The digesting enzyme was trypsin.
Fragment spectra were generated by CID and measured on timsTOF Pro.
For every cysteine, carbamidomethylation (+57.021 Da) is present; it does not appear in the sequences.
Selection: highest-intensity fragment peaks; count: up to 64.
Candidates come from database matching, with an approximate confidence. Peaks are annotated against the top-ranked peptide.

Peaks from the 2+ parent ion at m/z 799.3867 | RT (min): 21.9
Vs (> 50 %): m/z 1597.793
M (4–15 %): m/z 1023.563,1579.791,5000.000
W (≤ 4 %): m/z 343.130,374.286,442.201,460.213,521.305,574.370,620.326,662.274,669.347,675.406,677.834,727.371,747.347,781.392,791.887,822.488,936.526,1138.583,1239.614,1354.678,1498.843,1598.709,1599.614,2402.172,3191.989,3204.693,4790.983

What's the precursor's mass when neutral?
Result 1596.759 Da; calc: (m/z − 1.00728) × 2.

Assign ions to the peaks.
y3 +KVK = 374.286, y5 +AE = 574.370, y6 +T = 675.406, y7 +F = 822.488, y8 +N = 936.526, y9 +S = 1023.563, y10 +D = 1138.583, y11 +T = 1239.614, y11^2 = 620.326, y12 +D = 1354.678, y12^2 = 677.834, y13^2 +V = 727.371, b5 = 460.213, b7 +DS = 662.274, y14-17^2 = 747.347, b5-18 = 442.201, parent = 1597.793

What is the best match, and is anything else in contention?
1. SGVDTDSNFTAEKVK, probability 0.99